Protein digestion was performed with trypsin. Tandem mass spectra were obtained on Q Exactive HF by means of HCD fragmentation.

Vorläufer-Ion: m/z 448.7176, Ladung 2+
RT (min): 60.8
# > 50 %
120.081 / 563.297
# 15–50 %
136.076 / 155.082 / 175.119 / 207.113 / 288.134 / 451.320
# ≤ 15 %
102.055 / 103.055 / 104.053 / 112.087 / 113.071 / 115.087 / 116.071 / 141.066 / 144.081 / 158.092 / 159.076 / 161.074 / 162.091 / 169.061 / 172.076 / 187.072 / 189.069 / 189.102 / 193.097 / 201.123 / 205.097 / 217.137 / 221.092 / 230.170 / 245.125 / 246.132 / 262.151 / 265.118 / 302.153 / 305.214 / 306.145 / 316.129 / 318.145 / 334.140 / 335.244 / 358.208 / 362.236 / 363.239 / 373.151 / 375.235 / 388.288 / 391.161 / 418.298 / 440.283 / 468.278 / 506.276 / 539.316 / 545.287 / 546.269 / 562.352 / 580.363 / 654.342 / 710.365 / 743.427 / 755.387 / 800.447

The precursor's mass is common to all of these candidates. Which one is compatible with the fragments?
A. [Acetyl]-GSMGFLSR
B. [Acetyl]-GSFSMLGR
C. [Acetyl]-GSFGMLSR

C, that is, [Acetyl]-GSFGMLSR. For the b and y ions, the match counts are 5 for A, 5 for B and 9 for C.

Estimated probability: 99%
Fragment assignments: Imm-M = 104.053 | Imm-R-NH3 = 112.087 | Imm-F = 120.081 | y1-NH3 = 158.092 | a2 = 159.076 | int(GM-CO) = 161.074 | b2-H2O = 169.061 | y1 = 175.119 | b2 = 187.072 | int(GM) = 189.069 | int(LS) = 201.123 | int(FG) = 205.097 | y2-NH3 = 245.125 | y2 = 262.151 | int(GML) = 302.153 | a3 = 306.145 | b3-H2O = 316.129 | b3 = 334.140 | y3-NH3 = 358.208 | b4-H2O = 373.151 | y3 = 375.235 | b4 = 391.161 | y4 = 506.276 | y5-H2O = 545.287 | y5-NH3 = 546.269 | y5 = 563.297 | y6 = 710.365